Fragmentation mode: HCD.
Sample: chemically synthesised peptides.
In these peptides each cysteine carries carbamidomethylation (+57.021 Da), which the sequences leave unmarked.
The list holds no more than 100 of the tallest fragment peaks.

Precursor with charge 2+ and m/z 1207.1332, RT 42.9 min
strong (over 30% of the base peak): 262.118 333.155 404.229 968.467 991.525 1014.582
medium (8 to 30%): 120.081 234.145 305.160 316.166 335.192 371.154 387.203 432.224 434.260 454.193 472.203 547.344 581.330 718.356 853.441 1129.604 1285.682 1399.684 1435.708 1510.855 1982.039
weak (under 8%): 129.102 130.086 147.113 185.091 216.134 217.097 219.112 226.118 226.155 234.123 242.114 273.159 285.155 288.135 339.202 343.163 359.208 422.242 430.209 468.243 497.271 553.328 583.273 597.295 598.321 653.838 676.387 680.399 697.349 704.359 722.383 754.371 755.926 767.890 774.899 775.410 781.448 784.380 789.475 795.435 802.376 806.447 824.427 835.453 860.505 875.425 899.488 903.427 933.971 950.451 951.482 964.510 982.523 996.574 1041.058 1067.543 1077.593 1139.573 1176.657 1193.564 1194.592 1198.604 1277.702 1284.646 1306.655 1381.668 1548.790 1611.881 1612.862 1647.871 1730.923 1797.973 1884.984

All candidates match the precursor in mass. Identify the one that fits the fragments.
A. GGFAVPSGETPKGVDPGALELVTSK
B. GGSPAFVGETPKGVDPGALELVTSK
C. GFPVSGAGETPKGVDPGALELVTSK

Selected: A, GGFAVPSGETPKGVDPGALELVTSK. The b and y ion matches total 28 for A, 22 for B and 22 for C.

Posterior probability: 99%
Peak identities: y(1)+ at 147.11 | y(2)+ at 234.15 | y(3)+ at 335.19 | y(4)+ at 434.26 | y(5)+ at 547.34 | y(6)+ at 676.39 | y(7)+ at 789.48 | y(8)+ at 860.51 | y(10)+ at 1014.58 | y(11)+ at 1129.60 | y(15)+ at 1510.86 | y(15)++ at 755.93 | y(16)+ at 1611.88 | y(16)++ at 806.45 | y(18)+ at 1797.97 | y(18)++ at 899.49 | y(19)+ at 1884.98 | y(20)+ at 1982.04 | y(20)++ at 991.53 | y(21)++ at 1041.06 | b(3)+ at 262.12 | b(4)+ at 333.16 | b(5)+ at 432.22 | b(9)+ at 802.38 | b(10)+ at 903.43 | b(14)+ at 1284.65 | b(15)+ at 1399.68 | b(20)++ at 933.97 | y(1)-H2O+ at 129.10 | y(1)-NH3+ at 130.09 | y(2)-H2O+ at 216.13 | y(10)-H2O+ at 996.57 | y(20)-H2O++ at 982.52 | b(15)-H2O+ at 1381.67 | a(3)+ at 234.12 | a(4)+ at 305.16 | a(5)+ at 404.23 | a(10)+ at 875.43 | int PS at 185.09 | int FA at 219.11 | int PGA at 226.12 | int PK at 226.16 | int PSG at 242.11 | int PGAL at 339.20 | int PSGE at 371.15 | int PGALE at 468.24 | int PSGET at 472.20 | int PKGVD at 497.27 | int PGALEL at 581.33 | imm. F at 120.08